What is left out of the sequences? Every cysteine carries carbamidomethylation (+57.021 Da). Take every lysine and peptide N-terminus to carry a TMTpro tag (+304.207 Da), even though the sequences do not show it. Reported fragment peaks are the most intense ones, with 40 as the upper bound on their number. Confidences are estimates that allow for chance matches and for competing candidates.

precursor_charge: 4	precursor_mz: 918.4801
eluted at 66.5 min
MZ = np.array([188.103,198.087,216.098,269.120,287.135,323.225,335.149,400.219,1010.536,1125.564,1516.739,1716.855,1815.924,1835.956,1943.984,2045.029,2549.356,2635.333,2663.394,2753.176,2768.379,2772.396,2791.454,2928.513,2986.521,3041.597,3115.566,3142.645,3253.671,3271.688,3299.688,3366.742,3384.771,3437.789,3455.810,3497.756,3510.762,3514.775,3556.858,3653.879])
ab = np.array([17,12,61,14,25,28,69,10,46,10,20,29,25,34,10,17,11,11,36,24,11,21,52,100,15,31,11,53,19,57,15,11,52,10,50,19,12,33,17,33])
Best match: NTALETLHQNSITQVSIYEVDKQDCR
P(correct): 90%
Mods: only the fixed ones | Chemical formula: C144[13C]14H258N40[15N]4O53S | Theoretical neutral mass: 3669.8918 Da | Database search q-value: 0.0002 | Protein match: Actin-related protein 2/3 complex subunit 1A (Arpc1a, Q99PD4) | Residues: 316-341 | Species: Rattus norvegicus | Neutral mass: 3669.891 Da | Order taken from the database: N1-I12, S16-I17, Y18-V20, K22-D24, C25-R26
Peak identities:
y2: 335.149
y5: 1010.536
y6: 1125.564
y9: 1516.739
y11: 1716.855
y12: 1815.924
y13: 1943.984
y14: 2045.029
precursor^2: 1835.956

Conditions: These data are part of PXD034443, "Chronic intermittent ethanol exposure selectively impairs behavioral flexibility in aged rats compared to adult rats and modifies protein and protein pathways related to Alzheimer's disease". Organism of origin: Rattus norvegicus. The protease used was trypsin. Spectrometer: Q Exactive HF.